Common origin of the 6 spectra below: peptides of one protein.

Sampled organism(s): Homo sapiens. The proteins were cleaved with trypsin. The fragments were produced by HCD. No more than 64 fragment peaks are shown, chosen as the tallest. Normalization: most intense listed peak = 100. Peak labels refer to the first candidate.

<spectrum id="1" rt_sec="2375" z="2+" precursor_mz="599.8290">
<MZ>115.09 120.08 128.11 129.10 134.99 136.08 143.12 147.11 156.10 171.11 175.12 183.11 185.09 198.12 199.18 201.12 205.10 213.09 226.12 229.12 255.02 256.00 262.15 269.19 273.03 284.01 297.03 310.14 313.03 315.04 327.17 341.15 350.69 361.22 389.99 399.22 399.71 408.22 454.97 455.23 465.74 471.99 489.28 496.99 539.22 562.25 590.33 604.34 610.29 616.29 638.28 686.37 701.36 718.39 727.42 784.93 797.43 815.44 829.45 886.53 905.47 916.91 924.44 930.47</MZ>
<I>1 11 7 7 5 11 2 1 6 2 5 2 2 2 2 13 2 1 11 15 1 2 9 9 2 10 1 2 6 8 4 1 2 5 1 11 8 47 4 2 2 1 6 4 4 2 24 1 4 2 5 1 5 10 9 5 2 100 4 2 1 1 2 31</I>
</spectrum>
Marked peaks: 128.11 [a1], 156.10 [b1], 175.12 [y1], 185.09 [int(DP-CO)], 198.12 [int(PQ-CO)], 201.12 [int(ID-CO)], 213.09 [int(DP)], 226.12 [int(PQ)], 229.12 [int(ID)], 262.15 [y2], 269.19 [b2], 327.17 [int(PQT)], 341.15 [int(DPQ)], 350.69 [y6-H2O++], 361.22 [y3], 399.22 [y7-H2O++], 399.71 [y7-NH3++], 408.22 [y7++], 455.23 [int(PQTQ)], 465.74 [y8++], 489.28 [y4], 590.33 [y5], 701.36 [y6-NH3], 718.39 [y6], 797.43 [y7-H2O], 815.44 [y7], 930.47 [y8]
Best candidate: (ac)-LIDPQTQVSR
Estimated confidence: 0.99

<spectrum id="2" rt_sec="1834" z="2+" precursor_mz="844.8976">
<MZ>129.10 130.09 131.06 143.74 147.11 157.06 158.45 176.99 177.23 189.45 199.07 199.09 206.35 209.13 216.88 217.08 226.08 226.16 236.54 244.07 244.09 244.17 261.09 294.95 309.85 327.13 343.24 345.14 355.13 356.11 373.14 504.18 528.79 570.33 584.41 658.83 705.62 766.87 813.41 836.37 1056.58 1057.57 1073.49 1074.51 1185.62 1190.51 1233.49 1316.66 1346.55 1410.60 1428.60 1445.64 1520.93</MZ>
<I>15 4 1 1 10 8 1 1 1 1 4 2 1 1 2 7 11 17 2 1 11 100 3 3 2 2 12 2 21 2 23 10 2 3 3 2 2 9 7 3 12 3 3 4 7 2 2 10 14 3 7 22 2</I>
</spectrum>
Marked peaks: 129.10 [y1-H2O], 130.09 [y1-NH3], 147.11 [y1], 157.06 [b1], 199.07 [int(SE-H2O)], 217.08 [int(SE)], 226.08 [b2-H2O], 226.16 [y2-H2O], 244.09 [b2], 244.17 [y2], 261.09 [int(EM)], 343.24 [y3], 345.14 [a3], 355.13 [b3-H2O], 356.11 [b3-NH3], 373.14 [b3], 504.18 [b4], 528.79 [y9++], 584.41 [y5], 658.83 [y11++], 766.87 [y13++], 1056.58 [y9], 1185.62 [y10], 1316.66 [y11], 1346.55 [b11], 1428.60 [b12-NH3], 1445.64 [b12]
Best candidate: (ac)-NSEMENENDKIVPK
Estimated confidence: 0.99

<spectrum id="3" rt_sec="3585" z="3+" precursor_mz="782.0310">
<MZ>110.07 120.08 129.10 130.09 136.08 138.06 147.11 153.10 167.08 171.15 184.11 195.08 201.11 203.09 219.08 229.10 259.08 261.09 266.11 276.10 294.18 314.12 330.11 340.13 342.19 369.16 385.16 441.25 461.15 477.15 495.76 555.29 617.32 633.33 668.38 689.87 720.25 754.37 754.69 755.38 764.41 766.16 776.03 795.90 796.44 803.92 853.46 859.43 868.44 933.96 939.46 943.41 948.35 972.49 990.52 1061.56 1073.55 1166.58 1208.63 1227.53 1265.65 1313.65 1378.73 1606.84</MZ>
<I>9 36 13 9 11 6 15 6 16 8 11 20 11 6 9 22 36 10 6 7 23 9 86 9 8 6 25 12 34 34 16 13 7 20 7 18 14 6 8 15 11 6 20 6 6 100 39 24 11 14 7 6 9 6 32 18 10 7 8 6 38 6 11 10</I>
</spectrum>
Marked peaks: 110.07 [imm H], 120.08 [imm F], 129.10 [y1-H2O], 130.09 [y1-NH3], 147.11 [y1], 201.11 [int(PM-CO)], 203.09 [int(AM)], 219.08 [int(M(ox)A)], 229.10 [int(PM)], 259.08 [b2-NH3], 261.09 [int(ME)], 276.10 [b2], 294.18 [y2], 330.11 [b3-NH3], 342.19 [int(PMI)], 441.25 [y3], 461.15 [b4-NH3], 495.76 [y8++], 555.29 [y4], 617.32 [int(PMIGFA)], 633.33 [y11++], 668.38 [y5], 689.87 [y12++], 720.25 [b6-H2O], 776.03 [parent-H2O+++], 796.44 [y6], 803.92 [y14++], 853.46 [y7], 859.43 [y15-H2O++], 868.44 [y15++], 933.96 [y16++], 948.35 [b8-H2O], 990.52 [y8], 1061.56 [y9], 1208.63 [y10], 1265.65 [y11], 1378.73 [y12], 1606.84 [y14]
Best candidate: QM(ox)AMMEPMIGFAHGQINFFK
Estimated confidence: 0.98

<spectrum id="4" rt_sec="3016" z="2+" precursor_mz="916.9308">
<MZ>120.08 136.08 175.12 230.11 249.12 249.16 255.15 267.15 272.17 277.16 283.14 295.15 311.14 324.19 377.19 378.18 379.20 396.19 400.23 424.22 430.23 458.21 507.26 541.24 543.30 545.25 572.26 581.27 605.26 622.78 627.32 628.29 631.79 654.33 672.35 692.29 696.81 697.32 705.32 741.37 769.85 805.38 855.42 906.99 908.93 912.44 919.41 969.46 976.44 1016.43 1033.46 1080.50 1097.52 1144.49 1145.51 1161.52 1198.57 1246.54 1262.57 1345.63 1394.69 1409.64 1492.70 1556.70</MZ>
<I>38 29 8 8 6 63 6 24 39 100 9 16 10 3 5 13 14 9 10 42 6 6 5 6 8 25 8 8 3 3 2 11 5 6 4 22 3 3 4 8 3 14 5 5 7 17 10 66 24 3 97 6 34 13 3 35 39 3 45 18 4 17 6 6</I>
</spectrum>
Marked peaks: 120.08 [imm F], 136.08 [imm Y], 175.12 [y1], 230.11 [int(TQ)], 249.12 [int(FT)], 249.16 [a2], 255.15 [y2-NH3], 267.15 [int(FF-CO)], 272.17 [y2], 277.16 [b2], 283.14 [int(YF-CO)], 295.15 [int(FF)], 311.14 [int(YF)], 377.19 [int(FTQ)], 378.18 [int(FFT-H2O)], 396.19 [int(FFT)], 424.22 [b3], 458.21 [int(YFF)], 581.27 [y10++], 622.78 [y11-H2O++], 631.79 [y11++], 654.33 [b5-H2O], 692.29 [y5], 696.81 [y12-NH3++], 697.32 [y12-NH3++ isotope], 705.32 [y12++], 769.85 [y13-H2O++], 805.38 [y6], 919.41 [y7], 976.44 [y8], 1016.43 [y9-NH3], 1033.46 [y9], 1144.49 [y10-NH3], 1161.52 [y10], 1262.57 [y11], 1409.64 [y12], 1556.70 [y13]
Best candidate: LYFFTQGGNLMC(cam)Q(deam)PR
Estimated confidence: 0.99

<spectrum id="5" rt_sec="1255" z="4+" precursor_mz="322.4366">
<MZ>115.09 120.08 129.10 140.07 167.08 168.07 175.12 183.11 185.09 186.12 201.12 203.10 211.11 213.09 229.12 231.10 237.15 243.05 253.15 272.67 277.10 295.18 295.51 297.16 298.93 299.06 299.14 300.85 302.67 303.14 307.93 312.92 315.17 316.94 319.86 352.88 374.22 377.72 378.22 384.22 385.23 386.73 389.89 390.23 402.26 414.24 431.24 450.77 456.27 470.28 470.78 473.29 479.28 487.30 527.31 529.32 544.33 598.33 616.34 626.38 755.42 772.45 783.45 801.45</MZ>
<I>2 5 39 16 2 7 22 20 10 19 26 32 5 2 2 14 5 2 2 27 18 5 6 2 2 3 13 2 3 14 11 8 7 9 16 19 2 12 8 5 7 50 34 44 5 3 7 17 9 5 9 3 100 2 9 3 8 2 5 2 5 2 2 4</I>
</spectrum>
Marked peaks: 175.12 [y1], 186.12 [int(GK)], 201.12 [int(EV-CO)], 203.10 [a2], 211.11 [int(EV-H2O)], 213.09 [b2-H2O], 229.12 [int(EV)], 231.10 [b2], 237.15 [y4++], 272.67 [y5++], 297.16 [int(GKE-H2O)], 300.85 [y8+++], 315.17 [int(GKE)], 319.86 [y9+++], 352.88 [y10+++], 377.72 [y7-H2O++], 378.22 [y7-NH3++], 385.23 [y3-NH3], 386.73 [y7++], 402.26 [y3], 414.24 [int(EVGK)], 450.77 [y8++], 456.27 [y4-NH3], 470.28 [y9-H2O++], 470.78 [y9-NH3++], 473.29 [y4], 479.28 [y9++], 527.31 [y5-NH3], 544.33 [y5], 626.38 [y6-NH3], 755.42 [y7-NH3], 772.45 [y7]
Best candidate: TEVGKEVAAARR
Estimated confidence: 0.99

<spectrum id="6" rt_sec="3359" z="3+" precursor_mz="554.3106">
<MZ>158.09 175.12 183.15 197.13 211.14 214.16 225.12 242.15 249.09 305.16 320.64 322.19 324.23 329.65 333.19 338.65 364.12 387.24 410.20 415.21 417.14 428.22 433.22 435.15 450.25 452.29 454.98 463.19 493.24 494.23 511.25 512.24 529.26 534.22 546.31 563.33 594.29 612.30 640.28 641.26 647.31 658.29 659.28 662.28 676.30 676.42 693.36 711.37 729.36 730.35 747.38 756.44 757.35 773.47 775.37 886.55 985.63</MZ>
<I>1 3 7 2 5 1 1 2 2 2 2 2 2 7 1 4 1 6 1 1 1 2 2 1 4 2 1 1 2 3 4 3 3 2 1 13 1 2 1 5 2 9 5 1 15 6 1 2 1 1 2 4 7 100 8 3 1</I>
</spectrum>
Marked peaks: 158.09 [y1-NH3], 175.12 [y1], 183.15 [int(LP-CO)], 211.14 [int(LP)], 214.16 [a2], 225.12 [b2-NH3], 242.15 [b2], 249.09 [int(TM(ox))], 305.16 [y2-NH3], 322.19 [y2], 324.23 [int(LPI)], 364.12 [int(DTM(ox))], 387.24 [y6++], 410.20 [b4-H2O], 428.22 [b4], 433.22 [y3-NH3], 450.25 [y3], 452.29 [int(PIIQ)], 463.19 [int(DTM(ox)V)], 511.25 [b5-H2O], 512.24 [b5-NH3], 529.26 [b5], 546.31 [y4-NH3], 563.33 [y4], 612.30 [b6-CH4SO], 658.29 [b6-H2O], 676.30 [b6], 676.42 [y5], 711.37 [b7-CH4SO], 747.38 [a7], 756.44 [y6-NH3], 773.47 [y6], 775.37 [b7], 886.55 [y7], 985.63 [y8]
Best candidate: QLADTM(ox)VLPIIQFR
Estimated confidence: 0.99

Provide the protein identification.
DCC-interacting protein 13-beta (APPL2, Q8NEU8).

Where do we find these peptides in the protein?
QLADTMVLPIIQFR (106-119), TEVGKEVAAARR (161-172), QMAMMEPMIGFAHGQINFFK (193-212), LYFFTQGGNLMCQPR (300-314), NSEMENENDKIVPK (419-432), LIDPQTQVSR (546-555).

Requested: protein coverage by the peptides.
13% of the protein: 85 of 664 residues.